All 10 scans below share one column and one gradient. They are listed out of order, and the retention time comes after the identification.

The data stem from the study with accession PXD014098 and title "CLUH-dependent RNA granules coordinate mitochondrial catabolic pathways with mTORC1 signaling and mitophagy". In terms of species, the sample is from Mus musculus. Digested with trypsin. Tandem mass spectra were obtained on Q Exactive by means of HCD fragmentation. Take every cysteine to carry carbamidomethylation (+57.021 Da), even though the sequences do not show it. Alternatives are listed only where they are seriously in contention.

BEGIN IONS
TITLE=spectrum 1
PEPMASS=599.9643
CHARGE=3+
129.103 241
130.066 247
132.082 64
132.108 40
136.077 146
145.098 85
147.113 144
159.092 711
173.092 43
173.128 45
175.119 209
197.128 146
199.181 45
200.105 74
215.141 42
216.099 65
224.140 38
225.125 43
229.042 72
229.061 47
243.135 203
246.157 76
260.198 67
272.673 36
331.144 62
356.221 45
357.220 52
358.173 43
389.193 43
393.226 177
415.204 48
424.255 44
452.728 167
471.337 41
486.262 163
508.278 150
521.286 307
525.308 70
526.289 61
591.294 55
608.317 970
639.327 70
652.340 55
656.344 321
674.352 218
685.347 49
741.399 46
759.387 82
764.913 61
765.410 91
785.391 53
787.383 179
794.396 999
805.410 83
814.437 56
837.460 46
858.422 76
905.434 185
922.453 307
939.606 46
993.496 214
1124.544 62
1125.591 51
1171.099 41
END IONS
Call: QLSLTMMAQWSQFAR
Conf.: 99%
What each peak is: y1 = 175.12 | y2 = 246.16 | y3 = 393.23 | y4 = 521.29 | y5 = 608.32 | y6 = 794.40 | y7 = 922.45 | y8 = 993.50 | y9 = 1124.54 | b6 = 674.35 | y5-NH3 = 591.29 | y6-NH3 2+ = 389.19 | y7-NH3 = 905.43 | y7-H2O 2+ = 452.73 | b2-H2O = 224.14 | b2-NH3 = 225.13 | b4-H2O = 424.26 | b5-H2O = 525.31 | b5-NH3 = 526.29 | b6-H2O = 656.34 | b7-H2O = 787.38 | b8-H2O = 858.42 | LT-H2O internal = 197.13 | AQ internal = 200.11 | LT internal = 215.14 | SQ internal = 216.10 | MAQ internal = 331.14 | imm(W) = 159.09
Recorded at 197.3 min

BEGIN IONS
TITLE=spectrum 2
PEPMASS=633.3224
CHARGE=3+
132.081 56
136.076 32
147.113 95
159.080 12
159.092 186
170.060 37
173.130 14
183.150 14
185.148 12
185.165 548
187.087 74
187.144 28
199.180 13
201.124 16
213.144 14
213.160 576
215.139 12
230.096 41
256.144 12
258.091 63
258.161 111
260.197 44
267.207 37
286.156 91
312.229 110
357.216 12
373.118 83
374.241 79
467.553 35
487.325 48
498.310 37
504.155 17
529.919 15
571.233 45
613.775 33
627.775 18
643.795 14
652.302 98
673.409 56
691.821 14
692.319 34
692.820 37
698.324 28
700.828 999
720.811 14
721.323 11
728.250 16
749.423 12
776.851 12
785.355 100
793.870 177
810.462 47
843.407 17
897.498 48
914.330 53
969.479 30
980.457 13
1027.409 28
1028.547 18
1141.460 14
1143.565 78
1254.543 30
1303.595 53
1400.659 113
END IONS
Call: VLVWPCDMSHWLNLK
Conf.: 99%
What each peak is: y1 = 147.11 | y2 = 260.20 | y3 = 374.24 | y4 = 487.33 | y5 = 673.41 | y6 = 810.46 | y7 = 897.50 | y8 = 1028.55 | y9 = 1143.57 | y10 = 1303.60 | y10 2+ = 652.30 | y11 = 1400.66 | y11 2+ = 700.83 | y12 2+ = 793.87 | y13 2+ = 843.41 | b2 = 213.16 | b3 = 312.23 | b4 = 498.31 | y3-NH3 = 357.22 | y10-NH3 2+ = 643.80 | y11-H2O 2+ = 691.82 | y11-NH3 2+ = 692.32 | y12-NH3 2+ = 785.36 | a2 = 185.17 | PC-CO internal = 230.10 | PC internal = 258.09 | VW-CO internal = 258.16 | VW internal = 286.16 | PCD internal = 373.12 | PCDMSH internal = 728.25 | imm(W) = 159.09 | y11-NH3 2+ isotope = 692.82
Recorded at 201.3 min

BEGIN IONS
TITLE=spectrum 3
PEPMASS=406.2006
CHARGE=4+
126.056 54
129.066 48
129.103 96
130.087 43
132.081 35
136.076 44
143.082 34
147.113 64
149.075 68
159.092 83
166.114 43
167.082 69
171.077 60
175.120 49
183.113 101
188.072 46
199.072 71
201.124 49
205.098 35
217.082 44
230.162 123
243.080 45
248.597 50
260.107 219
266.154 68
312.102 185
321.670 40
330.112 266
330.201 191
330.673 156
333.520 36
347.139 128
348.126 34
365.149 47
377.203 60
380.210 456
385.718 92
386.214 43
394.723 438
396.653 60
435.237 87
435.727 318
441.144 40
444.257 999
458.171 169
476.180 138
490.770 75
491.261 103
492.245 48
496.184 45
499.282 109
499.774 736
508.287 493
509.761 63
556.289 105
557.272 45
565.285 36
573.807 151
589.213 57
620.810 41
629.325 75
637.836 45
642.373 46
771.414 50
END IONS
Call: ESMQMQVEAERRK
Conf.: 99%
What each peak is: y1 = 147.11 | y3 2+ = 230.16 | y5 2+ = 330.20 | y6 2+ = 394.72 | y7 2+ = 444.26 | y8 2+ = 508.29 | y9 2+ = 573.81 | y10 2+ = 637.84 | b2 = 217.08 | b3 = 348.13 | b4 = 476.18 | y1-H2O = 129.10 | y1-NH3 = 130.09 | y5-NH3 = 642.37 | y6-NH3 = 771.41 | y6-H2O 2+ = 385.72 | y6-NH3 2+ = 386.21 | y8-H2O 2+ = 499.28 | y8-NH3 2+ = 499.77 | y10-NH3 2+ = 629.33 | b2-H2O = 199.07 | b3-H2O = 330.11 | b4-H2O = 458.17 | b5-H2O = 589.21 | MQ internal = 260.11 | SMQ internal = 347.14
Recorded at 38.2 min

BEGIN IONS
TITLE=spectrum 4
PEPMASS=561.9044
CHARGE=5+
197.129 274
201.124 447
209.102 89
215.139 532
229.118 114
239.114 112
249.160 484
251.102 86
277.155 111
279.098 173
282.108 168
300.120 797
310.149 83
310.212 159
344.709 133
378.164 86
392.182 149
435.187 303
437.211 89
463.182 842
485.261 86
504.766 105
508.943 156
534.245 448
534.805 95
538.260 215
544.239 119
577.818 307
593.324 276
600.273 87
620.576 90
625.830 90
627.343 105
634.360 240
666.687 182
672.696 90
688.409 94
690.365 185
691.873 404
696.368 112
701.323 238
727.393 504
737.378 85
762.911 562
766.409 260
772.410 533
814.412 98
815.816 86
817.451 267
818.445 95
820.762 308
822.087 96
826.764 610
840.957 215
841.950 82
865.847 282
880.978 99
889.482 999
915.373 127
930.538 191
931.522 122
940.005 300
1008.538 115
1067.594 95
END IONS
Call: LTLYDIAHTPGVAADLSHIETRANVK
Conf.: 99%
What each peak is: y6 = 688.41 | y6 2+ = 344.71 | y7 = 817.45 | y8 = 930.54 | y9 = 1067.59 | y10 2+ = 577.82 | y11 2+ = 634.36 | y12 2+ = 691.87 | y13 2+ = 727.39 | y13 3+ = 485.26 | y14 2+ = 762.91 | y14 3+ = 508.94 | y16 2+ = 840.96 | y17 2+ = 889.48 | y17 3+ = 593.32 | y18 2+ = 940.01 | y19 2+ = 1008.54 | y19 3+ = 672.70 | y20 3+ = 696.37 | y22 3+ = 772.41 | y23 3+ = 826.76 | b2 = 215.14 | y17-NH3 2+ = 880.98 | b2-H2O = 197.13 | b3-H2O = 310.21 | LS internal = 201.12 | AH internal = 209.10 | DI internal = 229.12 | HT internal = 239.11 | LY-CO internal = 249.16 | YD-CO internal = 251.10 | LY internal = 277.16 | YD internal = 279.10 | AHT internal = 310.15 | LYD internal = 392.18
Recorded at 159.3 min

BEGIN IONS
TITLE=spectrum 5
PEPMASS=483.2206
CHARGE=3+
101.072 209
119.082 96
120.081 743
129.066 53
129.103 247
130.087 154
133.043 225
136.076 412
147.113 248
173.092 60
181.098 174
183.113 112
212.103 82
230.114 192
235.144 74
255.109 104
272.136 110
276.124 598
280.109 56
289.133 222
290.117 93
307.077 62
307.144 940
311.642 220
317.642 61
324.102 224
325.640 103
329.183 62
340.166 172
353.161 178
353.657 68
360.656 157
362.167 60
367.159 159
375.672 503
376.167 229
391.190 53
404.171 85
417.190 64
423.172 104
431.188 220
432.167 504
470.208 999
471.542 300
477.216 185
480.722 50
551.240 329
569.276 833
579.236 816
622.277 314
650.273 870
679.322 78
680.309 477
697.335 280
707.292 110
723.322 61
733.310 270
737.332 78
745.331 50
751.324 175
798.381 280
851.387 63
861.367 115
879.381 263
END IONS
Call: DRCFATQVYCK
Conf.: 99%
What each peak is: y1 = 147.11 | y2 = 307.14 | y3 = 470.21 | y4 = 569.28 | y5 = 697.34 | y6 = 798.38 | b2 = 272.14 | b3 = 432.17 | b4 = 579.24 | b5 = 650.27 | b5 2+ = 325.64 | b6 = 751.32 | b6 2+ = 376.17 | b7 = 879.38 | y1-H2O = 129.10 | y1-NH3 = 130.09 | y2-H2O = 289.13 | y5-NH3 = 680.31 | b2-NH3 = 255.11 | b6-H2O = 733.31 | b6-H2O 2+ = 367.16 | b7-H2O = 861.37 | b7-H2O 2+ = 431.19 | b8-H2O 2+ = 480.72 | a3 = 404.17 | a4 = 551.24 | a5 = 622.28 | a6 = 723.32 | a7 = 851.39 | p-H2O 3+ = 477.22 | AT internal = 173.09 | TQ-H2O internal = 212.10 | TQ internal = 230.11 | YC internal = 324.10 | TQV internal = 329.18 | VYC internal = 423.17 | imm(Q) = 101.07 | imm(F) = 120.08 | imm(C(cam)) = 133.04 | imm(Y) = 136.08
Recorded at 58.6 min

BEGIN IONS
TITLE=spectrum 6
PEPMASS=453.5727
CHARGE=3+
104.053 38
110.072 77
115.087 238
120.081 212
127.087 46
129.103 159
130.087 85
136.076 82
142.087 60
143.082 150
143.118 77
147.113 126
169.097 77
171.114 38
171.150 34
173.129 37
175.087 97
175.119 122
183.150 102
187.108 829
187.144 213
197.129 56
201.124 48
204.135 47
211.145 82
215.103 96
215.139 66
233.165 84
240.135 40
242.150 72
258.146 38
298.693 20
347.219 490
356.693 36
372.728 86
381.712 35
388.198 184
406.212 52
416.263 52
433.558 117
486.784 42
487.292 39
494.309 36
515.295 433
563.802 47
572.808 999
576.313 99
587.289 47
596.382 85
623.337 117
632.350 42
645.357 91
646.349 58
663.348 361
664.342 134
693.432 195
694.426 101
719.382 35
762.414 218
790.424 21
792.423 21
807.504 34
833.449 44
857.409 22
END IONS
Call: DVDGLDRTAGAIR
Conf.: 99%
What each peak is: y1 = 175.12 | y4 = 416.26 | y7 2+ = 372.73 | y9 2+ = 486.78 | y10 2+ = 515.30 | y11 2+ = 572.81 | b2 = 215.10 | y11-H2O 2+ = 563.80 | a2 = 187.11 | GAI internal = 242.15
Recorded at 73.6 min

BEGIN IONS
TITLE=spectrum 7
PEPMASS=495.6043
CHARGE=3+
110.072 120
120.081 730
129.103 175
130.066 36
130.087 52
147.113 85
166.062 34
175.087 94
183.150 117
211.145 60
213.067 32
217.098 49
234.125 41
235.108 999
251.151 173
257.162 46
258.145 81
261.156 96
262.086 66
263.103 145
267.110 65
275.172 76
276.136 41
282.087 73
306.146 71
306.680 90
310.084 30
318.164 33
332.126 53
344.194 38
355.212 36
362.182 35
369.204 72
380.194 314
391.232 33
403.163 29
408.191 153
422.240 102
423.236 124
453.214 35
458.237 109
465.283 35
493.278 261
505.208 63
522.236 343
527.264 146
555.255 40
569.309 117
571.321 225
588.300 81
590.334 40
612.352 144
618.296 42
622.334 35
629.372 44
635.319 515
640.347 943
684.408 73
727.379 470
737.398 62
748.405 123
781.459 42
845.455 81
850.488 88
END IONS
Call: IHELFPLLNM[+15.9949]NK
Conf.: 99%
What each peak is: y1 = 147.11 | y2 = 261.16 | y3 = 408.19 | y4 = 522.24 | y5 = 635.32 | y5 2+ = 318.16 | y6 = 748.41 | y7 = 845.46 | y7 2+ = 423.24 | b2 = 251.15 | b3 = 380.19 | b4 = 493.28 | b5 = 640.35 | b6 = 737.40 | b6 2+ = 369.20 | b7 = 850.49 | y1-H2O = 129.10 | y1-NH3 = 130.09 | y3-CH4SO = 344.19 | y4-CH4SO = 458.24 | y4-NH3 = 505.21 | y5-CH4SO = 571.32 | y5-NH3 = 618.30 | y6-CH4SO = 684.41 | y7-CH4SO = 781.46 | y7-CH4SO 2+ = 391.23 | b3-H2O = 362.18 | b5-H2O = 622.33 | a4 = 465.28 | a5 = 612.35 | PL-CO internal = 183.15 | PL internal = 211.15 | NM[+15.9949] internal = 262.09 | HE internal = 267.11 | HELF internal = 527.26 | imm(H) = 110.07 | imm(F) = 120.08
Recorded at 137.2 min

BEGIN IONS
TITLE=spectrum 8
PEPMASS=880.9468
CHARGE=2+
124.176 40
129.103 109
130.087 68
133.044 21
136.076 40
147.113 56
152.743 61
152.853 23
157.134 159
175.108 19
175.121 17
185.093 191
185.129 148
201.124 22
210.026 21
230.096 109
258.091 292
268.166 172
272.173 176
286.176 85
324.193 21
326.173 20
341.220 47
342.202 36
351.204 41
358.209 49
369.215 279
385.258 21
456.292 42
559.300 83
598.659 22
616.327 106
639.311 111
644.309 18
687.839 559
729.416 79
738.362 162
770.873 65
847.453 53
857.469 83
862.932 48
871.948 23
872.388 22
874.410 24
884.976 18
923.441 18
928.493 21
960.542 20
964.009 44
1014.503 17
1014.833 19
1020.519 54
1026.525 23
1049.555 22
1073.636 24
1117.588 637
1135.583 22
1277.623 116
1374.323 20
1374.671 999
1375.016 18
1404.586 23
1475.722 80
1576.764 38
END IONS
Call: ALTTPCPYQLCALPR
Conf.: 99%
What each peak is: y1 = 175.12 | y2 = 272.17 | y3 = 385.26 | y4 = 456.29 | y5 = 616.33 | y6 = 729.42 | y7 = 857.47 | y9 = 1117.59 | y9 2+ = 559.30 | y10 = 1277.62 | y10 2+ = 639.31 | y11 = 1374.67 | y11 2+ = 687.84 | y12 = 1475.72 | y12 2+ = 738.36 | y13 = 1576.76 | b2 = 185.13 | b3 = 286.18 | b6 = 644.31 | b3-H2O = 268.17 | b4-H2O = 369.22 | a2 = 157.13 | p-H2O 2+ = 871.95 | PC-CO internal = 230.10 | PC internal = 258.09 | imm(C(cam)) = 133.04 | imm(Y) = 136.08
Recorded at 136.9 min

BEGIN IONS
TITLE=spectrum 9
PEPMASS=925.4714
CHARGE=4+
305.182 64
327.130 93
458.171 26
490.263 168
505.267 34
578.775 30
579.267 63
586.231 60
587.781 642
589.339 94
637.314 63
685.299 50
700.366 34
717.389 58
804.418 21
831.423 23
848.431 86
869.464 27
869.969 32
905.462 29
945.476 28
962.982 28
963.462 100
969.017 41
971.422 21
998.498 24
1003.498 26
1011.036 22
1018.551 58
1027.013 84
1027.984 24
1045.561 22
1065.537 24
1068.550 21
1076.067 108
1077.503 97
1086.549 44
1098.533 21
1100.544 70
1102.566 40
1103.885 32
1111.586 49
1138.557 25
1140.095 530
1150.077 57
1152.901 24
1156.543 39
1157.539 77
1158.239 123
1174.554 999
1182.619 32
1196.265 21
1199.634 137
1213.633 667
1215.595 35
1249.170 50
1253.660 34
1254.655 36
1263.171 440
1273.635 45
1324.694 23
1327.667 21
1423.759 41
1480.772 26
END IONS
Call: LLYDLADQLHAAVGASRAAVDAGFVPNDMQVGQTGK
Conf.: 99%
What each peak is: y3 = 305.18 | y5 = 490.26 | y6 = 589.34 | y7 = 717.39 | y8 = 848.43 | y9 = 963.46 | y10 = 1077.50 | y11 = 1174.55 | y11 2+ = 587.78 | y12 = 1273.64 | y12 2+ = 637.31 | y23 2+ = 1138.56 | y27 2+ = 1327.67 | y32 3+ = 1065.54 | y33 3+ = 1103.89 | y34 3+ = 1158.24 | b4 = 505.27 | b7 = 804.42 | b9 = 1045.56 | b10 = 1182.62 | b11 = 1253.66 | b12 = 1324.69 | b13 = 1423.76 | b14 = 1480.77 | b19 2+ = 969.02 | b20 2+ = 1018.55 | b21 2+ = 1076.07 | b22 2+ = 1111.59 | b23 2+ = 1140.10 | b24 2+ = 1213.63 | b25 2+ = 1263.17 | y7-NH3 = 700.37 | y11-H2O = 1156.54 | y11-NH3 = 1157.54 | y11-H2O 2+ = 578.78 | y11-NH3 2+ = 579.27 | b25-NH3 2+ = 1254.66 | PND internal = 327.13 | PNDM internal = 458.17 | PNDMQ internal = 586.23 | PNDMQV internal = 685.30
Recorded at 201.8 min

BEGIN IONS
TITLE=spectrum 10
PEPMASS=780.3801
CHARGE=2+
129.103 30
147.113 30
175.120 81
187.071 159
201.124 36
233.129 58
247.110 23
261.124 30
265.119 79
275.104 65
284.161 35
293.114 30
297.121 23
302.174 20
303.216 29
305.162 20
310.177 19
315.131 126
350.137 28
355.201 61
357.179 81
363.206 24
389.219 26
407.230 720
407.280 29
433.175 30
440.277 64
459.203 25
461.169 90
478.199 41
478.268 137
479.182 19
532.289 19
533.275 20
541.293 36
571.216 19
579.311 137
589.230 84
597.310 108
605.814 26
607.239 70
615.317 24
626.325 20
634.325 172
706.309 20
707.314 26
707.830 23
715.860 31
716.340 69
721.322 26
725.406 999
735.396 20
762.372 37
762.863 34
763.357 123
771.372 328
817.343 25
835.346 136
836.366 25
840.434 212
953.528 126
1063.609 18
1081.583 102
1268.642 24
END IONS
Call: EYGEQIDPSTHRK
Conf.: 99%
What each peak is: y1 = 147.11 | y2 = 303.22 | y3 = 440.28 | y6 = 725.41 | y6 2+ = 363.21 | y7 = 840.43 | y8 = 953.53 | y9 = 1081.58 | y9 2+ = 541.29 | y10 2+ = 605.81 | y11 2+ = 634.33 | y12 2+ = 715.86 | b2 = 293.11 | b3 = 350.14 | b4 = 479.18 | b5 = 607.24 | b7 = 835.35 | b12 2+ = 707.31 | y1-H2O = 129.10 | y9-H2O 2+ = 532.29 | y10-NH3 2+ = 597.31 | b2-H2O = 275.10 | b4-H2O = 461.17 | b5-H2O = 589.23 | b7-H2O = 817.34 | a2 = 265.12 | p-H2O 2+ = 771.37 | GE internal = 187.07 | GEQ-H2O internal = 297.12 | GEQ internal = 315.13 | QID internal = 357.18 | YGEQ internal = 478.20
Recorded at 32.5 min